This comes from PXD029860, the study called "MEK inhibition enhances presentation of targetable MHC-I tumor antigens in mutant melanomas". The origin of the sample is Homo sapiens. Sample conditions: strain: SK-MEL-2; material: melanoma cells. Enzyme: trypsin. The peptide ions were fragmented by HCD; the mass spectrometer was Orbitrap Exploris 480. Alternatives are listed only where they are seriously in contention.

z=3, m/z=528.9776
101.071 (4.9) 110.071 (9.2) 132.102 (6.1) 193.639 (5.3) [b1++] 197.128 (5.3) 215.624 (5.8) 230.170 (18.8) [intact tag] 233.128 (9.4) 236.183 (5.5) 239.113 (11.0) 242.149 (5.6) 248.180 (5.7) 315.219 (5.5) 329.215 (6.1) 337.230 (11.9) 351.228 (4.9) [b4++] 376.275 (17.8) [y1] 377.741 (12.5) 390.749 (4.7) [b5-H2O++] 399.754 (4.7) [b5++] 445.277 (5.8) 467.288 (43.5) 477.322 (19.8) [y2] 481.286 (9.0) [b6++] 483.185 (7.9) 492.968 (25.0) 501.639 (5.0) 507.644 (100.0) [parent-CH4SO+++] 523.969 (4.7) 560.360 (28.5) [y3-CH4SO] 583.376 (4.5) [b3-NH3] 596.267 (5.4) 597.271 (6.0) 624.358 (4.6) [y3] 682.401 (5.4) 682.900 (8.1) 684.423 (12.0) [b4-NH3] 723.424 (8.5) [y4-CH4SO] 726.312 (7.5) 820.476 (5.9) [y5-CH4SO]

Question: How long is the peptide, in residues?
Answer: Number of residues: 9.

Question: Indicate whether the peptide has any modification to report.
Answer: Yes, this peptide carries a TMT 6/10/11-plex tag on the N-terminus, oxidation on M7 and a TMT 6/10/11-plex tag on K9.

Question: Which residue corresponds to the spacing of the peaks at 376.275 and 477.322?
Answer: The residue mass of threonine (T) is 101.048, which matches the gap of 101.047.

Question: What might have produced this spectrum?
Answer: [TMT6plex]-RITTPYM[Oxidation]TK[TMT6plex] - 0.99

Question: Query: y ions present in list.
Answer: y1, y2 and y3.

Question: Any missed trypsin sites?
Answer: No cut occurred after R1, so the count is 1.

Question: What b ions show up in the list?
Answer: b1, b4, b5 and b6.